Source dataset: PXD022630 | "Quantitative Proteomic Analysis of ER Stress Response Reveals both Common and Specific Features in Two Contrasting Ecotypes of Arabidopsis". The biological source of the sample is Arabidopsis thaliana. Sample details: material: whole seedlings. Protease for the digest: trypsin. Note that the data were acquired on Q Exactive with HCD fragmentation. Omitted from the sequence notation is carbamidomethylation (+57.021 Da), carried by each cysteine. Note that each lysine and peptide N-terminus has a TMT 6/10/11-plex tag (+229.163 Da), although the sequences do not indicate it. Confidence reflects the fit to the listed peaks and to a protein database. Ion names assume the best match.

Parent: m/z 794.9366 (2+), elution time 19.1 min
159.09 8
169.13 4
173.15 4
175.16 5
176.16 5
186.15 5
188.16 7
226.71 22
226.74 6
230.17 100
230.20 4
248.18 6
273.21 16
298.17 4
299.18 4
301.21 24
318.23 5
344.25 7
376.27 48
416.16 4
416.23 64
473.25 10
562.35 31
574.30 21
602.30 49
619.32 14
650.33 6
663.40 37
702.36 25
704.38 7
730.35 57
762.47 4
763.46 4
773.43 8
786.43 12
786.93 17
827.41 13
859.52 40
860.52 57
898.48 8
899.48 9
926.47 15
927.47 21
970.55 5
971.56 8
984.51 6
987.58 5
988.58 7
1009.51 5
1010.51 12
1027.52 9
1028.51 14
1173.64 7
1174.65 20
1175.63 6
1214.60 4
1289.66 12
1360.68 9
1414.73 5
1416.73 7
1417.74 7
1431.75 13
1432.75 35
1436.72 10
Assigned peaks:
376.27	y1 +K
562.35	y2 +W
663.40	y3 +T
762.47	y4 +V
859.52	y5 +P
987.58	y6 +Q
1173.64	y8 +GE
301.21	b1 +A
416.23	b2 +N(+0.98)
473.25	b3 +G
602.30	b4 +E
730.35	b5 +Q
827.41	b6 +P
926.47	b7 +V
1027.52	b8 +T
970.55	y6-NH3
1009.51	b8-H2O
273.21	a1
574.30	a4
702.36	a5
898.48	a7
786.43	precursor-NH3 2+
298.17	int. PVT
159.09	Imm-W
230.17	cleaved tag
786.93	precursor-NH3 2+ isotope
Matches:
  AN(+0.98)GEQPVTWK, confident
Modifications: deamidation on N2
Elemental formula: C66[13C]8H115N15[15N]2O21
Matched intensity: 62%
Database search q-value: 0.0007
Order not shown by the fragments: none